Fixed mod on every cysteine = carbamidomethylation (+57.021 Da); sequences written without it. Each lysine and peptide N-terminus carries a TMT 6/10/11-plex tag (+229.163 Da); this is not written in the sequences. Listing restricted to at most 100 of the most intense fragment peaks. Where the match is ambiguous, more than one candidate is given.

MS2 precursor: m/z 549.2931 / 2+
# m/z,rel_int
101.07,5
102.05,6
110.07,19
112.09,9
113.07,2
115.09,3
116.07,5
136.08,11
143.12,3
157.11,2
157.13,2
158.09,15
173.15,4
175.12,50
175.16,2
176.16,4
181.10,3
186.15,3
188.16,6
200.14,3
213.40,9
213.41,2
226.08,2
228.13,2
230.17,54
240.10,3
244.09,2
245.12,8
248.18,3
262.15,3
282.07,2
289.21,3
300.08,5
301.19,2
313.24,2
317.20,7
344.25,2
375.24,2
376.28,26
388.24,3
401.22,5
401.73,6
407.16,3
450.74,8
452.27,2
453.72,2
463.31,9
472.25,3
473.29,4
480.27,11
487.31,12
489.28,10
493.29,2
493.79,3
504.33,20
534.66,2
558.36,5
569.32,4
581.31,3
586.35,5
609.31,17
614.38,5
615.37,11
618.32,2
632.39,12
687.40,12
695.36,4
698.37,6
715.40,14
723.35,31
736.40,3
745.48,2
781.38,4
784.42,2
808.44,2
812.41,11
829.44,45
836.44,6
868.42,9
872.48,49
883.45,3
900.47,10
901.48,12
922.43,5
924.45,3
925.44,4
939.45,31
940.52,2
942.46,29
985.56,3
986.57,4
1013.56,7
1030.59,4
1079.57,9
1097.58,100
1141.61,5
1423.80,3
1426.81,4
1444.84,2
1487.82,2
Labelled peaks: 175.12 is y1+ | 262.15 is y2+ | 375.24 is y3+ | 489.28 is y4+ | 618.32 is y5+ | 781.38 is y6+ | 317.20 is b1+ | 480.27 is b2+ | 609.31 is b3+ | 723.35 is b4+ | 836.44 is b5+ | 157.11 is y1-H2O+ | 158.09 is y1-NH3+ | 245.12 is y2-NH3+ | 472.25 is y4-NH3+ | 289.21 is a1+ | 452.27 is a2+ | 581.31 is a3+ | 695.36 is a4+ | 808.44 is a5+ | 1097.58 is precursor+ | 407.16 is internal YEN | 102.05 is Imm-E | 112.09 is Imm-R-NH3 | 136.08 is Imm-Y | 230.17 is cleaved tag
Hits: {"SYENLSR": "near certain"}
Modified residues: only the fixed ones
Calculated mass: 1096.5716 Da
Error: +0.1 ppm
Intensity explained: 41%
Backbone bonds with an ion: 6 of 6
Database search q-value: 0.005
Source protein: F-box only protein 30 (FBXO30, Q8TB52)
Residues: 106-112
Precursor neutral mass: 1096.572 Da
Order taken from the database: none

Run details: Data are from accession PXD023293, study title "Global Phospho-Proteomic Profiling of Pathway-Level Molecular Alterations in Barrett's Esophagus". The sample is from Homo sapiens. Sample details: material: esophageal biopsy; multiplexed: Barrett's esophagus, paired adjacent normal and non-Barrett's control biopsies. Digestion: trypsin. Spectra from Q Exactive HF-X. Fragment m/z values are singly charged equivalents where a charge could be assigned, and as recorded otherwise.